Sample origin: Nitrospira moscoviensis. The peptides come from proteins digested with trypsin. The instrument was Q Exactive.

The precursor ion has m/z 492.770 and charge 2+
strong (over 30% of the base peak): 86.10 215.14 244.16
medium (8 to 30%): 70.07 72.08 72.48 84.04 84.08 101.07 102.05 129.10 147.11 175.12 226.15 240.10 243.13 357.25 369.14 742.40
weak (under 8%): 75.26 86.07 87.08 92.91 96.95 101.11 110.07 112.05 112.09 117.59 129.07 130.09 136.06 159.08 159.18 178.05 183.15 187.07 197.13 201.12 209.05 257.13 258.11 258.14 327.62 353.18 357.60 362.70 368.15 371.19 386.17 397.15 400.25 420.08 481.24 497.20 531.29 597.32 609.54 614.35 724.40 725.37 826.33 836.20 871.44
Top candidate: LEQQELPK
Posterior probability: 0.99
Other possibilities: none
Matched intensity: 69%; Backbone bonds with an ion: 6 of 7; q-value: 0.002
Peaks accounted for:
147.11 y1
244.16 y2
357.25 y3
614.35 y5
742.40 y6
871.44 y7
243.13 b2
371.19 b3
129.10 y1-H2O
130.09 y1-NH3
226.15 y2-H2O
597.32 y5-NH3
724.40 y6-H2O
725.37 y6-NH3
362.70 y6-H2O++
353.18 b3-H2O
481.24 b4-H2O
215.14 a2
240.10 internal EQ-H2O
258.11 internal EQ
368.15 internal EQQ-H2O
386.17 internal EQQ
70.07 immonium P
84.04 immonium E-H2O
84.08 immonium K-NH3
86.10 immonium L/I
101.07 immonium Q
101.11 immonium K
102.05 immonium E